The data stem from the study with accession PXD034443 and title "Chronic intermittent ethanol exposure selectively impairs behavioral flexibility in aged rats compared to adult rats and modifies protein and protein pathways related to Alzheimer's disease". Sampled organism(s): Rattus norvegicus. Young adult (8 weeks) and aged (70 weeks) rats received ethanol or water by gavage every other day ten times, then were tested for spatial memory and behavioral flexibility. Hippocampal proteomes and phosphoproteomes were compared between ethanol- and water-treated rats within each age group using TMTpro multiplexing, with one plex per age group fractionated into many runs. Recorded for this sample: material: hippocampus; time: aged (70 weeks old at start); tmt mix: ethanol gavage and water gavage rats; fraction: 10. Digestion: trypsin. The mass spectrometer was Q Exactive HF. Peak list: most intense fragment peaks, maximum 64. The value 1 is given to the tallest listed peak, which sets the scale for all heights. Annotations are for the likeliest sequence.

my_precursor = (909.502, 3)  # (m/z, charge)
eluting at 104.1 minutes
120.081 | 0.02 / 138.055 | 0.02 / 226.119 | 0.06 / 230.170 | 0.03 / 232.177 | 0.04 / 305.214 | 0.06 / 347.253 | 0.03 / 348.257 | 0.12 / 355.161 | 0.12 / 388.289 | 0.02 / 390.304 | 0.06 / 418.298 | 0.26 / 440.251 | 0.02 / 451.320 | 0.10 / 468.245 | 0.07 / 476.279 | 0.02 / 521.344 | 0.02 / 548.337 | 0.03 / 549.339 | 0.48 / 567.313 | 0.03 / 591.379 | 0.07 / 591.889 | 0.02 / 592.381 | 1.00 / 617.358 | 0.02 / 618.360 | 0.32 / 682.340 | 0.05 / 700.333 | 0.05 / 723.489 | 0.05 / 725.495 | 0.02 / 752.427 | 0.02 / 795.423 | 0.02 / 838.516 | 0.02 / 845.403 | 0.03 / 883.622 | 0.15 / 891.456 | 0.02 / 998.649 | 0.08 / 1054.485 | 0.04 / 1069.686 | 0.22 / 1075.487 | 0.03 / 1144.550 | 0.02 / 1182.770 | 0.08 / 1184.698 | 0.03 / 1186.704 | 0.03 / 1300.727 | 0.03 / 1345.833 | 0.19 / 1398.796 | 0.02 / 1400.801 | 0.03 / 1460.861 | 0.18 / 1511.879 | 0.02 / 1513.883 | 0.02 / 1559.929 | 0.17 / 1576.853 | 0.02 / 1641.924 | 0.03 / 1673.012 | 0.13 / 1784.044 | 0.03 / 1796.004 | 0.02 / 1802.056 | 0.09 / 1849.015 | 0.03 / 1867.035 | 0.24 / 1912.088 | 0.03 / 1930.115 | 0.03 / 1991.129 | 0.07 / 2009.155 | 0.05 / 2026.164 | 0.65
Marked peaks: 451.32 [y1 +K(tmtpro)], 883.62 [y2 +K(tmtpro)], 998.65 [y3 +D], 1069.69 [y4 +A], 1182.77 [y5 +I], 591.89 [y5^2+], 1345.83 [y6 +Y], 1460.86 [y7 +D], 1559.93 [y8 +V], 1673.01 [y9 +I], 1802.06 [y10 +E], 1930.12 [y11 +Q], 418.30 [b1 +(tmtpro)-L], 549.34 [b2 +M], 700.33 [b3 +C(triox)], 1054.49 [b6 +PQE], 1784.04 [y10-H2O], 1912.09 [y11-H2O], 2009.16 [y12-H2O], 390.30 [a1], 521.34 [a2], 226.12 [int. PQ], 355.16 [int. PQE], 468.25 [int. PQEI], 548.34 [int. DK(tmtpro)], 567.31 [int. PQEIV], 682.34 [int. PQEIVD], 305.21 [whole tag]
Proposed peptide: (tmtpro)-LMC(triox)PQEIVDYIADK(tmtpro)K(tmtpro)
Confidence: good, 90%
Alternative assignments: n/a
Chemical formula: C102[13C]21H203N21[15N]6O36S2
Bonds covered: 14 of 14
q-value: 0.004
From protein: Acyl carrier protein (Ndufab1, A6I8V9)
Location: 138-152